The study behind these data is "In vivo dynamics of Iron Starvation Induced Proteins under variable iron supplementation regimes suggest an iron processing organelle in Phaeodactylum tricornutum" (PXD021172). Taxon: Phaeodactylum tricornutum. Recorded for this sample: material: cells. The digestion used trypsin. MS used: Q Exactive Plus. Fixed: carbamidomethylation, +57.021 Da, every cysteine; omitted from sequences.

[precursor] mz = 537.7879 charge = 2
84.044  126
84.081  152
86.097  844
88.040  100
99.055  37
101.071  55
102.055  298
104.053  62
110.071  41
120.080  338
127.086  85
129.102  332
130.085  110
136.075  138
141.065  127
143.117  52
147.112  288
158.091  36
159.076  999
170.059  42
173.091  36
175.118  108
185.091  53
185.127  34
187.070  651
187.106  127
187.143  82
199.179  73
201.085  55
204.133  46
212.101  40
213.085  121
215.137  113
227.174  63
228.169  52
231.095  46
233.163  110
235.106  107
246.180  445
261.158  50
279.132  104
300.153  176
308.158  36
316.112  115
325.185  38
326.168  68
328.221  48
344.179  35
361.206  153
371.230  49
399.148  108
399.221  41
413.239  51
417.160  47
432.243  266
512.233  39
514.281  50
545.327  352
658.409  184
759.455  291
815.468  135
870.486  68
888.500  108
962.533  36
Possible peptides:
* DAETLLADVK | 0.99
Share of listed intensity explained: 77%; Bond coverage: 8 of 9; Protein match: Thioredoxin domain-containing protein (PHATRDRAFT_38534, B7G651); Location: 189-198; Observed mass: 1073.561 Da
Identified fragments: 147.112 y1 +K, 246.180 y2 +V, 361.206 y3 +D, 432.243 y4 +A, 545.327 y5 +L, 658.409 y6 +L, 759.455 y7 +T, 888.500 y8 +E, 187.070 b2 +DA, 316.112 b3 +E, 417.160 b4 +T, 129.102 y1-H2O, 130.085 y1-NH3, 228.169 y2-H2O, 344.179 y3-NH3, 371.230 y7-H2O++, 870.486 y8-H2O, 399.148 b4-H2O, 512.233 b5-H2O, 88.040 a1, 159.076 a2, 173.091 internal AE-CO, 185.127 internal LA, 187.143 internal TL-CO, 199.179 internal LL-CO, 201.085 internal AE, 213.085 internal ET-H2O, 215.137 internal TL, 227.174 internal LL, 231.095 internal ET, 300.153 internal LAD, 328.221 internal TLL, 399.221 internal LADV, 413.239 internal LLAD, 84.044 immonium E-H2O, 84.081 immonium K-NH3, 86.097 immonium L/I, 102.055 immonium E